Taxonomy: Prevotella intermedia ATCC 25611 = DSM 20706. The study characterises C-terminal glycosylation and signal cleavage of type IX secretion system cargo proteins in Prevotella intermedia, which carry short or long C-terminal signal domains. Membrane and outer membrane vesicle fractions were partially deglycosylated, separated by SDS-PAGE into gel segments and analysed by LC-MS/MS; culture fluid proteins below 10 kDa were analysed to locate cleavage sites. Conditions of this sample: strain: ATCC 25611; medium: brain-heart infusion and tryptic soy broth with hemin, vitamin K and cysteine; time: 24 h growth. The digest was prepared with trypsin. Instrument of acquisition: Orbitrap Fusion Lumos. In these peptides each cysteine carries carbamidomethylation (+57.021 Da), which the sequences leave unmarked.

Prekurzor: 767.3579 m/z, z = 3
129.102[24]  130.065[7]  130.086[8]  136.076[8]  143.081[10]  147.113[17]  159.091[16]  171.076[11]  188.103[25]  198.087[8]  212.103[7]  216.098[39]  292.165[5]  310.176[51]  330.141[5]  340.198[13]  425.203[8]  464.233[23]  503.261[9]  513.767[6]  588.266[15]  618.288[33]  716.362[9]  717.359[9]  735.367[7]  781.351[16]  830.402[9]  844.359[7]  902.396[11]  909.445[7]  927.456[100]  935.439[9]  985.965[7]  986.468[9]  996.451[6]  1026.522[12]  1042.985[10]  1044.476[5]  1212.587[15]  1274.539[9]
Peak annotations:
y7: 927.456
y2: 310.176
b2: 216.098
internal PNKYD: 618.288
a2: 188.103
y1-H2O: 129.102
y7^2: 464.233
y1: 147.113
immonium W: 159.091
internal PNKYDY: 781.351
y4: 588.266
y10: 1212.587
internal PNK: 340.198
y8: 1026.522
b9: 902.396
y18^2: 1042.985
y17^2 isotope: 986.468
b12: 1274.539
y5: 716.362
y6: 830.402
internal PNKY: 503.261
y16^2: 935.439
immonium Y: 136.076
y3: 425.203
b2-H2O: 198.087
y1-NH3: 130.086
internal PN: 212.103
y7-H2O: 909.445
y17^2: 985.965
y8^2: 513.767
b3: 330.141
y2-H2O: 292.165
Best match: NTNTGGKNDWGEVPNKYDYK
Match confidence: 0.99
Alternatives: -
Modified residues: none; Molecular formula: C100H146N28O35; Calculated monoisotopic mass: 2299.0505 Da; Precursor error: +0.6 ppm; Cleavages seen: 13 of 19; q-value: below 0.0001; Stretches of unproven order: N1-T2, G5-D9, G11-E12